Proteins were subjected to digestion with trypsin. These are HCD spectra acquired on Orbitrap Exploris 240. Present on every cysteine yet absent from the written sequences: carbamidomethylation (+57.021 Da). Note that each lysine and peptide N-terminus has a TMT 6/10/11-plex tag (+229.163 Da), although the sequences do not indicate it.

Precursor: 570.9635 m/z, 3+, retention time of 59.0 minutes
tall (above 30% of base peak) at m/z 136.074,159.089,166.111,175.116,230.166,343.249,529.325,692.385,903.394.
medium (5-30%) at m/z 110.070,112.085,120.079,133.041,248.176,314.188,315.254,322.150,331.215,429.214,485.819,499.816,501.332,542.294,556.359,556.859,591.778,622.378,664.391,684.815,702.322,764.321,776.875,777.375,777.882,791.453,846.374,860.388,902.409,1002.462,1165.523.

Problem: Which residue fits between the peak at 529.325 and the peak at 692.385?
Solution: The difference is 163.060, which corresponds to tyrosine (Y), residue mass 163.063.

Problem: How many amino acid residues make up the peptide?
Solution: Length: 12 residues.

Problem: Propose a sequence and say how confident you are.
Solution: LWYVGGSCLDRR (very high)

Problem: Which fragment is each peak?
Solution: {"175.116": "y1+", "331.215": "y2+", "166.111": "y2++", "591.778": "y10++", "684.815": "y11++", "343.249": "b1+", "529.325": "b2+", "692.385": "b3+", "791.453": "b4+", "314.188": "y2-NH3+", "429.214": "y3-NH3+", "542.294": "y4-NH3+", "702.322": "y5-NH3+", "846.374": "y7-NH3+", "902.409": "y8-H2O+", "903.394": "y8-NH3+", "1002.462": "y9-NH3+", "1165.523": "y10-NH3+", "315.254": "a1+", "501.332": "a2+", "664.391": "a3+", "112.085": "immonium R-NH3", "133.041": "immonium C(cam)", "136.074": "immonium Y", "159.089": "immonium W", "230.166": "tag ion"}

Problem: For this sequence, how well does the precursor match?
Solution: Theoretical m/z 570.9698; mass error -11.0 ppm.

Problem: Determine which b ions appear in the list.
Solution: b1, b2, b3 and b4.

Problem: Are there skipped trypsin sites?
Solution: Cleavage was missed after R11, for a total of 1.